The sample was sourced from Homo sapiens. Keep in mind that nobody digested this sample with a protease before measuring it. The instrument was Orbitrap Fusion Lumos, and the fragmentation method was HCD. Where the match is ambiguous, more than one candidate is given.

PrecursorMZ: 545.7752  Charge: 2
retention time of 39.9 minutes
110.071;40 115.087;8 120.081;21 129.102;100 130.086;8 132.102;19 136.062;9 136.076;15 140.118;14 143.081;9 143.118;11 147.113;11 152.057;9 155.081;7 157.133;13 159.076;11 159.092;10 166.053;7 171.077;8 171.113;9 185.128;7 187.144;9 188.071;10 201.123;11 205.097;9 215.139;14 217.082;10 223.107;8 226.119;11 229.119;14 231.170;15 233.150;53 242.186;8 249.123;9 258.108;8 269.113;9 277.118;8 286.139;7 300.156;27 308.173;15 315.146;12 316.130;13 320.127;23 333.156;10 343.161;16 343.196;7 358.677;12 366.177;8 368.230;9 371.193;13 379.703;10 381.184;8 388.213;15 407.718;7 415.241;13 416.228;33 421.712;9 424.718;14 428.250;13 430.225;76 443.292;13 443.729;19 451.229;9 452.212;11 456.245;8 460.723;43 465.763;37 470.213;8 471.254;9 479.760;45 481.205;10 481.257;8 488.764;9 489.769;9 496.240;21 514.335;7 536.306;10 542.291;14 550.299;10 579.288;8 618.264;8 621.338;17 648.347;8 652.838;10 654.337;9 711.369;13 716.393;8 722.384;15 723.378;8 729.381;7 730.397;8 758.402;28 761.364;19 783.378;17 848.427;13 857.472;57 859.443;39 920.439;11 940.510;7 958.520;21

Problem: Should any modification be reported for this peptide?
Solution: None.

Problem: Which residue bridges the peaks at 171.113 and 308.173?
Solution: The separation is 137.060, consistent with histidine (H) at residue mass 137.059.

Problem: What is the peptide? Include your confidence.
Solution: VAHELAHQW
Confidence: firm, 99%

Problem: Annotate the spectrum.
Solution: imm H 110.071 | a2 143.118 | imm W 159.092 | b2 171.113 | y1 205.097 | b3 308.173 | y2-H2O 315.146 | y2-NH3 316.130 | y2 333.156 | b7++ 379.703 | b8++ 443.729 | AHEL internal 451.229 | y7-NH3++ 452.212 | y7++ 460.723 | y3 470.213 | y8++ 496.240 | b5 550.299 | b6 621.338 | y5 654.337 | a7 730.397 | b7 758.402 | y6 783.378 | y7 920.439

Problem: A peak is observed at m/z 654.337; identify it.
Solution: Ion: y5. m/z: 654.337. Corresponds to the last 5 residues (LAHQW), charge 1+.